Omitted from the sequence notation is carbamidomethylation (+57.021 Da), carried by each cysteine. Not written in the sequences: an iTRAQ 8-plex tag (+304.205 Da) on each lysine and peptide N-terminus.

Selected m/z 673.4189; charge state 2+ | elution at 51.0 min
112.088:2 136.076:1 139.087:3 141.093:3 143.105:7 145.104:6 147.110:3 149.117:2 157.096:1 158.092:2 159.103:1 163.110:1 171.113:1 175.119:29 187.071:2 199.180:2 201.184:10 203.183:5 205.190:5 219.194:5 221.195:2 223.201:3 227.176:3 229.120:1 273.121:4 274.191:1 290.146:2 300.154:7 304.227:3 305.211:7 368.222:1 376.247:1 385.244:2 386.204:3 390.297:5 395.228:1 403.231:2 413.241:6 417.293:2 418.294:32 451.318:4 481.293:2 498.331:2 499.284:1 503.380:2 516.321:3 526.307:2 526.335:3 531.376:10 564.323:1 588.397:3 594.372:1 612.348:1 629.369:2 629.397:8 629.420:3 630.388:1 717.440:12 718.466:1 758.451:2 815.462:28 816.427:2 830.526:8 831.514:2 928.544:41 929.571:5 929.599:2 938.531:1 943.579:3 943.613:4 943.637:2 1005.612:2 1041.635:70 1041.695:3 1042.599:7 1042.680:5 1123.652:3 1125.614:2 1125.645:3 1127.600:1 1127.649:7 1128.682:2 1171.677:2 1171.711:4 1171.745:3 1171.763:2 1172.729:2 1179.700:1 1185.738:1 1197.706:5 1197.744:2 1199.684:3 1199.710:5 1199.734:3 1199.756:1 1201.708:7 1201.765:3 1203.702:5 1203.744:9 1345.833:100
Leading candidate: LLGELLLDR 50%; else LLGELILDR 50%
The I/L forms fit the peaks equally well.
Interpreted peaks under the best match: {"112.09": "Imm-R-NH3", "158.09": "y1-NH3+", "175.12": "y1+", "273.12": "y2-NH3+", "290.15": "y2+", "300.15": "LGE internal", "305.21": "tag ion", "386.20": "y3-NH3+", "390.30": "a1+", "403.23": "y3+", "413.24": "LGEL internal", "418.29": "b1+", "499.28": "y4-NH3+", "503.38": "a2+", "516.32": "y4+", "531.38": "b2+", "588.40": "b3+", "629.40": "y5+", "717.44": "b4+", "758.45": "y6+", "815.46": "y7+", "830.53": "b5+", "928.54": "y8+", "943.61": "b6+", "1171.71": "b8+", "1345.83": "prec+"}

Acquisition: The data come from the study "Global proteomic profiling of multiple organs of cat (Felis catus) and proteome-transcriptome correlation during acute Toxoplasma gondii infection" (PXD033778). The sample was taken from Felis catus. Sample conditions: time: 7 days post-infection. The digesting enzyme was trypsin. Measured on TripleTOF 5600.